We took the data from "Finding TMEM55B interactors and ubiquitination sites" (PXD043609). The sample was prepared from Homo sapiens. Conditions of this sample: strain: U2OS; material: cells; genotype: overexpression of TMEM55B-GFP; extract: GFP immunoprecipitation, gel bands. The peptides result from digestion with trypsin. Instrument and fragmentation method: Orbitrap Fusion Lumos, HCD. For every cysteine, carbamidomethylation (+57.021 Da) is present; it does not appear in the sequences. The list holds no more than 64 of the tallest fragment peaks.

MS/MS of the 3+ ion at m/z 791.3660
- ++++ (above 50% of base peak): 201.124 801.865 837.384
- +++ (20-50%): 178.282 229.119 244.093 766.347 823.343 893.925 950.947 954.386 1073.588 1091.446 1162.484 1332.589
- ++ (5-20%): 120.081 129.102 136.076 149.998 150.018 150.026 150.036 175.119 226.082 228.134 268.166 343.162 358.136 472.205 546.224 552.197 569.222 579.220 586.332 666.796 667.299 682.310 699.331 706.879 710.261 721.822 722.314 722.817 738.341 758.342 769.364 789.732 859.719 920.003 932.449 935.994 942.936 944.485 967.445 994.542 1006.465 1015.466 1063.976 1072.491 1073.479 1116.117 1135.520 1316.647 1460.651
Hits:
1. DLNENLAAAQGLAHMIMECDR - 99%
Modifications: only the fixed ones
Molecular formula: C96H158N30O34S3
Calculated monoisotopic mass: 2371.0719 Da
Share of listed intensity explained: 73%
Organism: Homo sapiens
Residues the ladder does not order: D1-L2, G11-L12, E18-D20
Fragment annotation: y1+ 175.119, y4+ 579.220, y5+ 710.261, y6+ 823.343, y7+ 954.386, y8+ 1091.446, y8++ 546.224, y9+ 1162.484, y11+ 1332.589, y11++ 666.796, y12+ 1460.651, y13++ 766.347, y14++ 801.865, y15++ 837.384, y16++ 893.925, y17++ 950.947, y18++ 1015.466, y19++ 1072.491, b2+ 229.119, b3+ 343.162, b4+ 472.205, b6+ 699.331, y12-H2O++ 721.822, y12-NH3++ 722.314, y18-H2O++ 1006.465, y19-NH3++ 1063.976, b5-NH3+ 569.222, b6-NH3+ 682.310, a2+ 201.124, int. NE-H2O 226.082, int. LN 228.134, int. NE 244.093, int. NEN 358.136, y11++ 13C 667.299, y12-NH3++ 13C 722.817